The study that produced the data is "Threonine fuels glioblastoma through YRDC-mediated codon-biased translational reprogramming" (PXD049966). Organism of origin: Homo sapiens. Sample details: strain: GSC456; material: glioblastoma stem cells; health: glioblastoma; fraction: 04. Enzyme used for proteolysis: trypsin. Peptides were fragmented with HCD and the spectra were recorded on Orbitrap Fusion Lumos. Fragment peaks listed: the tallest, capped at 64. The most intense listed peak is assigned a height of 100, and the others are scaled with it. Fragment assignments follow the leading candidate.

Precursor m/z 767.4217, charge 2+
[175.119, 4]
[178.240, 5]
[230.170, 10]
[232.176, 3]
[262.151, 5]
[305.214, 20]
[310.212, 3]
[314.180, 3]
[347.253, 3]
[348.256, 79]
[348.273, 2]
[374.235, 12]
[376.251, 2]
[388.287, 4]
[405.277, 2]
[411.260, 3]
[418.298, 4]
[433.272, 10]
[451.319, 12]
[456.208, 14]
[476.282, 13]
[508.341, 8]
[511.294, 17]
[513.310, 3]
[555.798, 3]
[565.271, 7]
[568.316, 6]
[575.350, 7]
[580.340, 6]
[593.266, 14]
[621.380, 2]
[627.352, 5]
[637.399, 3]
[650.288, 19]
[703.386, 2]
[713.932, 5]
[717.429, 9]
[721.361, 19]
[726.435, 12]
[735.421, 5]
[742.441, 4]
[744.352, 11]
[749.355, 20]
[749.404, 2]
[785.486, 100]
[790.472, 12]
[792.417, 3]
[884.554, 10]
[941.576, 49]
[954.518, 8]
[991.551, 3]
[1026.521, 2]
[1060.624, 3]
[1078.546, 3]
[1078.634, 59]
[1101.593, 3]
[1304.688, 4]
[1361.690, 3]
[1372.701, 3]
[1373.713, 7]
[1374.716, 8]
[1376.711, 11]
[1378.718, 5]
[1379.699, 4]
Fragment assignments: y1 175.119, y2 262.151, y4 476.282, y5 575.350, y7 785.486, y8 884.554, y9 941.576, y10 1078.634, b1 456.208, b2 593.266, b3 650.288, b4 749.355, y10-H2O 1060.624, a2 565.271, a4 721.361, internal VPL 310.212, internal PLVT 411.260, cleaved tag 305.214
Suggested sequence: [+304.2071]-C[+47.9847]HGVPLVTISR
Confidence: probable
Modified residues: a TMTpro tag on the N-terminus and trioxidation on C1; Theoretical neutral mass: 1532.8306 Da; Intensity explained: 53%; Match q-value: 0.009; Precursor neutral mass: 1532.829 Da